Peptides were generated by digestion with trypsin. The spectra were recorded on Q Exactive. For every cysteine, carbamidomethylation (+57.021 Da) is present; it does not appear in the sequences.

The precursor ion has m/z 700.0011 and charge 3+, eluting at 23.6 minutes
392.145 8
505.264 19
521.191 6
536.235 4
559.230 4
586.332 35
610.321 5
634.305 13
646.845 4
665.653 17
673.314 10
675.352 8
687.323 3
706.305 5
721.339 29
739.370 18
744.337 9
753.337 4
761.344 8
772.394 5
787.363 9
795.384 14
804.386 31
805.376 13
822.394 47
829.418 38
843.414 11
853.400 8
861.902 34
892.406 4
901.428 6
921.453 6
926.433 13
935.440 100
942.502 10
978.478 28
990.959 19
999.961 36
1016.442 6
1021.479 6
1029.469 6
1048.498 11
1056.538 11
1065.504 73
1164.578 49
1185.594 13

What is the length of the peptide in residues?
Length: 20 residues.

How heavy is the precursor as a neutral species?
Computed: 2096.981 Da. Method: (m/z − 1.00728) × 3.

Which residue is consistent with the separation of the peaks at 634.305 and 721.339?
It works out to 87.034, which fits serine (S) (residue mass 87.032).

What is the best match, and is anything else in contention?
VEFDEEGKVSGVTSEGETAK - near certain

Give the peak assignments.
505.264 y5, 634.305 y6 +E, 721.339 y7 +S, 822.394 y8 +T, 921.453 y9 +V, 978.478 y10 +G, 1065.504 y11 +S, 1164.578 y12 +V, 646.845 y13++ +K, 675.352 y14++ +G, 804.386 y16++ +EE, 861.902 y17++ +D, 935.440 y18++ +F, 999.961 y19++ +E, 795.384 y16-H2O++, 853.400 y17-NH3++, 926.433 y18-H2O++, 990.959 y19-H2O++, 392.145 internal-EFD, 521.191 internal-EFDE

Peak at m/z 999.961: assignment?
m/z 999.961 is y19++: the last 19 residues (EFDEEGKVSGVTSEGETAK), charge 2+.

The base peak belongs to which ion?
The signal at m/z 935.440 corresponds to y18++, namely the last 18 residues (FDEEGKVSGVTSEGETAK), charge 2+.

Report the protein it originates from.
Guanosine nucleotide diphosphate dissociation inhibitor 1 (GDI1, Q96254), residues 258 to 277; it is shared, with other genes numbering 1.

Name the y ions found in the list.
y5, y6, y7, y8, y9, y10, y11, y12, y13, y14, y16, y17, y18 and y19.